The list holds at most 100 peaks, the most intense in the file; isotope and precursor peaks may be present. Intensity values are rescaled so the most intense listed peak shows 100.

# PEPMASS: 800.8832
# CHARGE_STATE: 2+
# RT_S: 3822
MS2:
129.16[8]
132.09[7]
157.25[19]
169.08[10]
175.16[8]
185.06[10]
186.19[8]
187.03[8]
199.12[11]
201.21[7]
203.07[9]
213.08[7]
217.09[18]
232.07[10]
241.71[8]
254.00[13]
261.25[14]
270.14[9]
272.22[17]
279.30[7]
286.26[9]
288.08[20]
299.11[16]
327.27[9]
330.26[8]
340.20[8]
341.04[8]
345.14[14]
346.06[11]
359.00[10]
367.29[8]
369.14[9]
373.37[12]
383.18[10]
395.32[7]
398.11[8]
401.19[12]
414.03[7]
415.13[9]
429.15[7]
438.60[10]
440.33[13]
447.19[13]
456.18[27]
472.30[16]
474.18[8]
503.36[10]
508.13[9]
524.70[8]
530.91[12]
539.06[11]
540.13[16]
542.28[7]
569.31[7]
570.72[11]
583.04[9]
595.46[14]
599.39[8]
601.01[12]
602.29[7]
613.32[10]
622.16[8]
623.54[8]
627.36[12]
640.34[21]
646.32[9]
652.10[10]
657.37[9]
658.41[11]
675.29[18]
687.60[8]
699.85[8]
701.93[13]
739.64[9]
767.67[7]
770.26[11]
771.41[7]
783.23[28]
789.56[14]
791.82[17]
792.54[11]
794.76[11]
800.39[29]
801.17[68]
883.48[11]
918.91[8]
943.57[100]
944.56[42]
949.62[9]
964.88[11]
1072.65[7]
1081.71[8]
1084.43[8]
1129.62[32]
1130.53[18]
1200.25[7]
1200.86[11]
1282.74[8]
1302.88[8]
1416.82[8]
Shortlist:
#1 ALSEAGEPAEDWLGR - near certain
Molecular formula: C69H105N19O25; Monoisotopic mass: 1599.7529 Da; Error: -0.7 ppm; Matched intensity: 31%; Neutral mass: 1599.752 Da; Stretches of unproven order: A1-L2, P8-E10, D11-W12
Matched peaks: y_1 (175.16), y_2 (232.07), y_3 (345.14), y_5 (646.32), y_8 (943.57), y_9 (1072.65), y_10 (1129.62), y_11++ (601.01), y_13 (1416.82), b_2 (185.06), b_3 (272.22), b_4 (401.19), b_5 (472.30), b_7 (658.41), y_3-H2O (327.27), b_4-H2O (383.18), b_7-H2O (640.34), a_2 or y_1-H2O (157.25), precursor-H2O++ (791.82), y_8 isotope (944.56), y_10 isotope (1130.53)

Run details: Sample: Methylorubrum extorquens PA1. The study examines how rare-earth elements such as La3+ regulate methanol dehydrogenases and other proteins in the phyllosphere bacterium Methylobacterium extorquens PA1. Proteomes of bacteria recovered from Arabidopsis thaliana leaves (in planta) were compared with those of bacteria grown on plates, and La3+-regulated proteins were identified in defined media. Recorded for this sample: strain: PA1; material: bacterial cells; setting: in planta (Arabidopsis thaliana phyllosphere). Digestion was done with trypsin. The measurements used Orbitrap Fusion as the mass spectrometer and HCD for fragmentation. Low-resolution MS/MS; allow 0.5 m/z on fragment masses.